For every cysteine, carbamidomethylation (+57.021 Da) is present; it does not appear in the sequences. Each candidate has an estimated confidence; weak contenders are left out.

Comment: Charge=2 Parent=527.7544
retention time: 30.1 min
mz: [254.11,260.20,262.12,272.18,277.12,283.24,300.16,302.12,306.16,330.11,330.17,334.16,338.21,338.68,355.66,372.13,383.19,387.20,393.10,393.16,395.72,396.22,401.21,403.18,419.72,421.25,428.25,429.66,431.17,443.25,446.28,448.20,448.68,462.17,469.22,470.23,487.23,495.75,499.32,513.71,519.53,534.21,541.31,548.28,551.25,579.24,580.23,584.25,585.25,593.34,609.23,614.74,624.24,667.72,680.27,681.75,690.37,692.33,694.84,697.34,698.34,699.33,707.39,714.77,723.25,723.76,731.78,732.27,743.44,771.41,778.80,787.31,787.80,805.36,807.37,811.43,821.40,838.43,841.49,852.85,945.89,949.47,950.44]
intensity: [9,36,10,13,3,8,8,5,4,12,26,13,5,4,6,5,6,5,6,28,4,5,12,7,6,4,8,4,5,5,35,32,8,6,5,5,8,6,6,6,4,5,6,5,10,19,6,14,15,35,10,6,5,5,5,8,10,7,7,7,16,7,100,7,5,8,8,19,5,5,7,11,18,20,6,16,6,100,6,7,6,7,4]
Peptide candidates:
#1 DTMNFWIK | secure
Modifications: none
Molecular formula: C49H71N11O13S
Mass error: -1.0 ppm
Explained intensity: 45%
Cleavages seen: 5 of 7
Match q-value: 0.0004
Organism: Myxococcus xanthus
Peptide ends: one end was not made by the enzyme
Residues whose order the peaks leave open: D1-T2, I7-K8
Ions assigned: y2 at 260.20, b3-H2O at 330.11, internal MNF at 393.16, y6++ at 419.72, y3 at 446.28, internal NFW at 448.20, b4 at 462.17, internal MNFW at 579.24, y4 at 593.34, b5 at 609.23, y5-NH3 at 690.37, y5 at 707.39, y6-NH3 at 821.40, y6 at 838.43

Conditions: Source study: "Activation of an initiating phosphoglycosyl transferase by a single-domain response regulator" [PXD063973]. Source organism: Myxococcus xanthus DK 1622. Digestion protease: trypsin. MS instrument: Orbitrap Exploris 480 | fragmentation: HCD.